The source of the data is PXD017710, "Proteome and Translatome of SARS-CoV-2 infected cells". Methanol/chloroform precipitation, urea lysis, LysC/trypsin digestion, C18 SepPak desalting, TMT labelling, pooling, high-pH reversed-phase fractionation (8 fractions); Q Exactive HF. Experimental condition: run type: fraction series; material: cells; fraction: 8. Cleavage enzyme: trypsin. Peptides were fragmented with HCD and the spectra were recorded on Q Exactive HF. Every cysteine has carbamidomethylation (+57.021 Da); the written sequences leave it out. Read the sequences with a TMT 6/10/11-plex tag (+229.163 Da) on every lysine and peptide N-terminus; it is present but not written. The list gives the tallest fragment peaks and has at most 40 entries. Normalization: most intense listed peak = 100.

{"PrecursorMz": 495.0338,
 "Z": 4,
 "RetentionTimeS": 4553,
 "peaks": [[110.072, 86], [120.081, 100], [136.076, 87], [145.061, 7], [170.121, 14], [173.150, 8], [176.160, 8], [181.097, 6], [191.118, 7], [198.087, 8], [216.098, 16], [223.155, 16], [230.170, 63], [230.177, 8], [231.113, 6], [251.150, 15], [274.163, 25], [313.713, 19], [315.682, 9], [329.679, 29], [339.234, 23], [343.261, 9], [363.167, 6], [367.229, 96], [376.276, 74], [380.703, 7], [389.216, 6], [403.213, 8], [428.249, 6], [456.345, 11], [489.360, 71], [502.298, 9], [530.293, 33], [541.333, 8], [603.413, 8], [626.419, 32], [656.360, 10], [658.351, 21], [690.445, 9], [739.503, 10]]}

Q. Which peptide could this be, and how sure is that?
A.
* HYQFASGAFLHIK (prob. 99%)

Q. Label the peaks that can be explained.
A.
mz,ion
110.072,immonium H
120.081,immonium F
136.076,immonium Y
145.061,int. SG
198.087,int. ASG-H2O
216.098,int. ASG
223.155,int. LH-CO
230.170,intact tag
251.150,int. LH
313.713,y3++
329.679,b3++
339.234,a1+
363.167,int. FASG
367.229,b1+
376.276,y1+
389.216,int. GAFL
403.213,b4++
489.360,y2+
502.298,a2+
530.293,b2+
626.419,y3+
658.351,b3+
739.503,y4+

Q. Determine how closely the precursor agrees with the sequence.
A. Theoretical m/z 495.0332; mass error +1.2 ppm.

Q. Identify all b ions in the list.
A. b1, b2, b3 and b4.

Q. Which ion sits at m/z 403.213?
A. The ion observed at m/z 403.213 is b4++. It represents the first 4 residues (HYQF), charge 2+.